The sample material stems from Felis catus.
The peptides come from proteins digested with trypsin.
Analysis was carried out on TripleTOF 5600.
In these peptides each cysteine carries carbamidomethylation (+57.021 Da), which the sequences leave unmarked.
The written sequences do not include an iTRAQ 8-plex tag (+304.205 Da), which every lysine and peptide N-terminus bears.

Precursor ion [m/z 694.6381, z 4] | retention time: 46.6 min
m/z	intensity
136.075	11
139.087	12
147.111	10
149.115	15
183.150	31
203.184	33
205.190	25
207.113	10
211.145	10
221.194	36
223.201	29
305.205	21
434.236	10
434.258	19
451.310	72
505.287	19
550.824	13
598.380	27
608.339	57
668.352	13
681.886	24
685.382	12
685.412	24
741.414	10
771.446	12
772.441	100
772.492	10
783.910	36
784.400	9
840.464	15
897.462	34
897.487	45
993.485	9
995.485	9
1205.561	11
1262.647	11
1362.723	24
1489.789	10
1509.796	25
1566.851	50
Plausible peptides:
* EAYKDFFGINPISSFK, 99%
Mods: only the fixed ones | Calculated monoisotopic mass: 2774.5411 Da | Matched intensity: 60% | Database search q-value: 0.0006 | From protein: Dynamin-type G domain-containing protein (SRL, A0ABI7WE53) | Species: Felis catus | Order taken from the database: P11-I12
Peak identities: Y immonium 136.075 | b1 434.258 | y1 451.310 | b2 505.287 | b4^2 550.824 | y2 598.380 | b5^2 608.339 | b3 668.352 | b6^2 681.886 | y3 685.412 | y4 772.441 | b8^2 783.910 | b9^2 840.464 | b10^2 897.487 | b6 1362.723 | b7 1509.796 | b8 1566.851